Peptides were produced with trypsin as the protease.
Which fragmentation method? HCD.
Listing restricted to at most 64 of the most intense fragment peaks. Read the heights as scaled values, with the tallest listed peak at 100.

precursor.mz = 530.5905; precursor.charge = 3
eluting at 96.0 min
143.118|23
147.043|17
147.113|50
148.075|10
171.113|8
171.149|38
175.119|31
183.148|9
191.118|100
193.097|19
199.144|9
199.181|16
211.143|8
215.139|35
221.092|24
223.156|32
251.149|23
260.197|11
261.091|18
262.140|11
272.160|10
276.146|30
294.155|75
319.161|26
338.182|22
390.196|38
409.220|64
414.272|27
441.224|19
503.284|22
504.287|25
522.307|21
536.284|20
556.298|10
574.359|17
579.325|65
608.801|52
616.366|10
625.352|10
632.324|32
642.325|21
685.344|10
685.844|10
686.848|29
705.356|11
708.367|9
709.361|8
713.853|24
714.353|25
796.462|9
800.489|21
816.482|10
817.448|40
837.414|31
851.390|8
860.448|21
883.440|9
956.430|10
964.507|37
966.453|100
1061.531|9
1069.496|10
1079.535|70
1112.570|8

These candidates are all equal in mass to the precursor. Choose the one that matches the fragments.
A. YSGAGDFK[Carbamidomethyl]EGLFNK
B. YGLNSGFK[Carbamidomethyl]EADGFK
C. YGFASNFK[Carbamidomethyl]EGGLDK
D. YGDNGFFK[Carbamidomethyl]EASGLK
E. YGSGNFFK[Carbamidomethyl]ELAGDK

The peptide is YGSGNFFK[Carbamidomethyl]ELAGDK (E). Ion types: b and y; matched: 2 for A, 4 for B, 5 for C, 5 for D and 13 for E.

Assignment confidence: 0.90
Identified fragments:
ion	m/z
y1	147.11
a2	193.10
b2	221.09
y2	262.14
y3	319.16
y4	390.20
y7^2	409.22
y5	503.28
y9^2	556.30
y6	632.32
y12^2	685.34
y12^2+i	685.84
y13^2	713.85
y13^2+i	714.35
y7	817.45
y8	964.51